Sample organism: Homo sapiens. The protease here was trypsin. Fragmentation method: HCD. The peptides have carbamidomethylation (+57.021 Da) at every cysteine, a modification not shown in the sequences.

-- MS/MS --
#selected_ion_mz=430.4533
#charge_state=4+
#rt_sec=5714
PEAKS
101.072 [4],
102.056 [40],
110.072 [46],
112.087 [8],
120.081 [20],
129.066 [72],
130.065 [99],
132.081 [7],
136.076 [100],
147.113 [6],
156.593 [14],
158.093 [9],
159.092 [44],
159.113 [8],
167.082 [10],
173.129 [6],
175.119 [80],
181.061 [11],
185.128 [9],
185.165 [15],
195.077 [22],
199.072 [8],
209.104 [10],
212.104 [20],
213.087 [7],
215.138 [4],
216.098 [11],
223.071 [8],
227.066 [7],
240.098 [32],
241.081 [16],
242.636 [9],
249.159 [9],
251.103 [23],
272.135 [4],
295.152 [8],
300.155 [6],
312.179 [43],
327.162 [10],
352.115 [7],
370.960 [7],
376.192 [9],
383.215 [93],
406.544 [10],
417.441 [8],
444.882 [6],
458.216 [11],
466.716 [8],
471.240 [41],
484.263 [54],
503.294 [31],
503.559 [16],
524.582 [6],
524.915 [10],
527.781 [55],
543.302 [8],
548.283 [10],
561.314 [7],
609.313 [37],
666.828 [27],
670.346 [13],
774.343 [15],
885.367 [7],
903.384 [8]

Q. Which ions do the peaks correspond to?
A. 101.072 [Q immonium], 102.056 [a1], 110.072 [H immonium], 112.087 [R-NH3 immonium], 136.076 [Y immonium], 156.593 [y2(2+)], 158.093 [y1-NH3], 159.092 [W immonium], 175.119 [y1], 209.104 [internal AH], 240.098 [b2-H2O], 241.081 [b2-NH3], 242.636 [y4(2+)], 272.135 [internal RD], 295.152 [y2-NH3], 312.179 [y2], 327.162 [y5-NH3(2+)], 383.215 [y3], 406.544 [y9(3+)], 444.882 [y10(3+)], 458.216 [internal RDW], 471.240 [y7(2+)], 484.263 [y4], 527.781 [y8(2+)], 548.283 [internal DYIR], 609.313 [y9(2+)], 666.828 [y10(2+)], 670.346 [y5]

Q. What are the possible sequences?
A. EQEDYIRDWTAHR 99%

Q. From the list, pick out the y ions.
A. y1, y2, y3, y4, y5, y7, y8, y9 and y10.